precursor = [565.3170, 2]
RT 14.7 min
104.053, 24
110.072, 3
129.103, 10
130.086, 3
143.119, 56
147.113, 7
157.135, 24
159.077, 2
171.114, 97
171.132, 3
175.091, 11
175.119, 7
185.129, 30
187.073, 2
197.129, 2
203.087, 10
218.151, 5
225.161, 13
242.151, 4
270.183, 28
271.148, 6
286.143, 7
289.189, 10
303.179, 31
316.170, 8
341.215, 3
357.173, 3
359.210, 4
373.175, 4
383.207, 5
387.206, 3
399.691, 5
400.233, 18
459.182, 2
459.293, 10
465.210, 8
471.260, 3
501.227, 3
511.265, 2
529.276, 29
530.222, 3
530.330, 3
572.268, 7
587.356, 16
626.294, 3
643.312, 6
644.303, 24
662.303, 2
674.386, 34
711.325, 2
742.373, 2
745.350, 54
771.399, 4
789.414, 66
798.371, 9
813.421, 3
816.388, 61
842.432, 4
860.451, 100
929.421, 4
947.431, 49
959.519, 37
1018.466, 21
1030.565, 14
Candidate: VAVADSGAGIAAK - 0.99
Mods: none | Molecular formula: C48H84N14O17 | Monoisotopic mass: 1128.6139 Da | Precursor error: +4.9 ppm | Intensity explained: 51% | Backbone bonds with an ion: 11 of 12 | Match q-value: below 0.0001 | From protein: histidine kinase (C3Y92_19080, A0A4P6I595) | Position in protein: 531-543 | Precursor neutral mass: 1128.619 Da | Order not fixed by the main ion series: G9-I10
Fragment matches: 129.10 y1-H2O, 130.09 y1-NH3, 143.12 a2, 147.11 y1, 159.08 internal-AD-CO, 171.11 b2, 187.07 internal-AD, 218.15 y2, 242.15 internal-AVA, 270.18 b3, 286.14 internal-VAD, 289.19 y3, 341.22 b4, 373.18 internal-VADS, 459.29 y5, 471.26 y11-H2O²⁺, 530.33 y6, 587.36 y7, 674.39 y8, 771.40 y9-H2O, 789.41 y9, 842.43 y10-H2O, 860.45 y10, 959.52 y11, 1030.57 y12
Probably co-isolated: LAMATDEPQR (2+, m/z 566.28): 175.12 y1, 185.13 b2, 303.18 y2, 316.17 b3, 387.21 b4, 400.23 y3, 529.28 y4, 644.30 y5, 745.35 y6, 816.39 y7, 947.43 y8, 1018.47 y9

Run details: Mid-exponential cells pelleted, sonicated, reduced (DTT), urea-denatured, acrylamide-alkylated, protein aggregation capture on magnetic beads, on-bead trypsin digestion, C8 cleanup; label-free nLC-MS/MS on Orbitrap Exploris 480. Recorded for this sample: material: cells; genotype: wild type; treatment: electron donor: methanol; dose: 20 mM; medium: sulfate basal medium with cobalt and vitamin B12; time: mid-exponential phase. Proteins were subjected to digestion with trypsin. Spectra from Orbitrap Exploris 480, fragmentation method HCD.